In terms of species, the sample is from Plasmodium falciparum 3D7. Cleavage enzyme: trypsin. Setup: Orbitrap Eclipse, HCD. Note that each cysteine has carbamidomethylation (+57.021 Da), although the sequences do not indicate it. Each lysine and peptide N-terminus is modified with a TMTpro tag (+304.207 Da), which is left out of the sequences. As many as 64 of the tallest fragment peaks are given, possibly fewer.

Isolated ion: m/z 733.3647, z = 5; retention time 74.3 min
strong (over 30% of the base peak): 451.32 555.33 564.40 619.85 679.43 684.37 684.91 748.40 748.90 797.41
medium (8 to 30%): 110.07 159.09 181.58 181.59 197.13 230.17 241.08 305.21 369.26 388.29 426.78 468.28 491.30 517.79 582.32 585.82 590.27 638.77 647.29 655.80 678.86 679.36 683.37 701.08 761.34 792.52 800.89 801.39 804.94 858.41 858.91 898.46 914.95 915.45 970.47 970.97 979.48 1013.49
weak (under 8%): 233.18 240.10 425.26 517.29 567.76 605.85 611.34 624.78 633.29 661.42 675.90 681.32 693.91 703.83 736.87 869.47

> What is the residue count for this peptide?
Peptide length = 22 residues.

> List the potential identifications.
KDEQEEQIQLDEDWHS[+79.9663]DRGANK (confident)

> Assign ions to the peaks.
immonium H (110.07) | immonium W (159.09) | intact tag (305.21) | b1²⁺ (369.26) | y5²⁺ (425.26) | b2²⁺ (426.78) | y1 (451.32) | b3²⁺ (491.30) | y7-H3PO4²⁺ (517.29) | y7-H3PO4²⁺ isotope (517.79) | b4²⁺ (555.33) | y8-H3PO4²⁺ (585.82) | b5-NH3²⁺ (611.34) | b5²⁺ (619.85) | y9-H3PO4²⁺ (678.86) | y9-H3PO4²⁺ isotope (679.36) | b6²⁺ (684.37) | b7²⁺ (748.40) | b7²⁺ isotope (748.90) | y11-H3PO4²⁺ (800.89) | y11-H3PO4²⁺ isotope (801.39) | b8²⁺ (804.94) | y12-H3PO4²⁺ (858.41) | y12-H3PO4²⁺ isotope (858.91) | y13-H3PO4²⁺ (914.95) | y13-H3PO4²⁺ isotope (915.45)

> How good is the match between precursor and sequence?
The mass error is +1.1 ppm, as the calculated m/z is 733.3639.

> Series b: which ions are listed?
b1, b2, b3, b4, b5, b6, b7 and b8.

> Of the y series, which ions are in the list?
y1 and y5.

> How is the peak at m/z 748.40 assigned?
At m/z 748.40 the ion is b7²⁺, which denotes the first 7 residues (KDEQEEQ), charge 2+.